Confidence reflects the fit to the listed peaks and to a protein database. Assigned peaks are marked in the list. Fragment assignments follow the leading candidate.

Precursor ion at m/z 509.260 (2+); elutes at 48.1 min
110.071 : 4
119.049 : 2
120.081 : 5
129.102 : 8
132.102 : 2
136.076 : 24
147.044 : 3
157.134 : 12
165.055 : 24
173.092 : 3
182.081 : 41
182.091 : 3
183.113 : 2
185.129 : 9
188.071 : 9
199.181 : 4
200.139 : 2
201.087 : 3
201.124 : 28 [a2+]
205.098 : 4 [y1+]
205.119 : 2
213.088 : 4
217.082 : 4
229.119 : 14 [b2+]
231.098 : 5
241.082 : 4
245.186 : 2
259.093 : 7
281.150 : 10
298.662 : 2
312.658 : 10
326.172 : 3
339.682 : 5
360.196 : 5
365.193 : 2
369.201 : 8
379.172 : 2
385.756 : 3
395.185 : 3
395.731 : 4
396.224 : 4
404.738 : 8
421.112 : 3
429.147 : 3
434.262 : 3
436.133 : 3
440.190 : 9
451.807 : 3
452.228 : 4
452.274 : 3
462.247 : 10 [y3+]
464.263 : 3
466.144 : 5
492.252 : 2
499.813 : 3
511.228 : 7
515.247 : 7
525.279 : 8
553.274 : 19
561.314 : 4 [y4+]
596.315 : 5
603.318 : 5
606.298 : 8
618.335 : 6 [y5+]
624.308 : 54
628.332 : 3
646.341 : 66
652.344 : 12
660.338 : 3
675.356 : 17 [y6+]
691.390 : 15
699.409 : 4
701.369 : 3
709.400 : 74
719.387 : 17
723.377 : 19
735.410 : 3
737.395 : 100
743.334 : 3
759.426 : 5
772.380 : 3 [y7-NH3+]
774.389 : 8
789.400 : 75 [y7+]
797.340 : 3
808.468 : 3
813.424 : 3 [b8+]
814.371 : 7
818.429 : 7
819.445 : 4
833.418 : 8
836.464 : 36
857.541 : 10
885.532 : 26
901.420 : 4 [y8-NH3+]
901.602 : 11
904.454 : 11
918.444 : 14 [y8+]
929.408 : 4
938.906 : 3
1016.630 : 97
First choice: VENGGVTRW
Match confidence: near certain, 99%
Competing matches: n/a
Mods: none
Chemical formula: C44H68N14O14
Share of listed intensity explained: 16%
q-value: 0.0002
Source protein: Starch-binding domain-containing protein 1 (STBD1, O95210)
Species: Homo sapiens

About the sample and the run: Biological source: Homo sapiens. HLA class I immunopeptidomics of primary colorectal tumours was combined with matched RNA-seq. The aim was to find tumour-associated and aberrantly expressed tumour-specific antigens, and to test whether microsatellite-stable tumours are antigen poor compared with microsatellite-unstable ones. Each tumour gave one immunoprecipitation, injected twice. Conditions of this sample: material: primary tumor tissue (colon); clinical group: colorectal signet ring cell carcinoma; extract: HLA class I peptides (W6/32 immunoprecipitation). Enzyme field: none; sample not digested. The mass spectrometer used for acquisition was Orbitrap Ascend.